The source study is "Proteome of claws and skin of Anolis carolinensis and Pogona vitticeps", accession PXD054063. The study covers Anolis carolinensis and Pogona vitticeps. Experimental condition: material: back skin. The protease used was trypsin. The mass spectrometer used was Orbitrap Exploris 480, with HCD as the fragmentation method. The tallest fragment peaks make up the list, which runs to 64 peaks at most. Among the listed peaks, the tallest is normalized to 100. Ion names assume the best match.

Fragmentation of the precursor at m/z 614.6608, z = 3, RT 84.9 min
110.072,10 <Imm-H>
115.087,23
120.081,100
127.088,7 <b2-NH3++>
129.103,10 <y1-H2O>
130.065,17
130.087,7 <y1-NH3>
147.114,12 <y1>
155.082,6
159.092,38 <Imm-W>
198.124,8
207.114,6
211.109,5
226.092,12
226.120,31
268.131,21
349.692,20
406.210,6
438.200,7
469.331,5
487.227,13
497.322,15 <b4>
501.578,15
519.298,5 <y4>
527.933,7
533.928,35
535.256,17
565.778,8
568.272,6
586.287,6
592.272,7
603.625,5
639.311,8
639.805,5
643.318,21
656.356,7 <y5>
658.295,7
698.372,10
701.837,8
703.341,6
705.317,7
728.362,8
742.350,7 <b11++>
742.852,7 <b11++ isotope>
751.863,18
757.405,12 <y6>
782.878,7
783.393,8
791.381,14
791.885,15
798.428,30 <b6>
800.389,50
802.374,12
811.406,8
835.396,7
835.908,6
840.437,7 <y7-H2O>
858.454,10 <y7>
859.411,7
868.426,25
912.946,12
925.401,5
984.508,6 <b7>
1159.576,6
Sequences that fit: {"RLNIWDWTTHC[Carbamidomethyl]LVK": 0.99}
Chemical formula: C84H128N24O21S
Mass error: +10.8 ppm
Backbone bonds with an ion: 8 of 13
Protein: Methanethiol oxidase (LOC110081435, A0ABM5F4E6)
Location: 209-222
Taxon: Pogona vitticeps
Residues the ladder does not order: R1-I4, W5-D6, L12-V13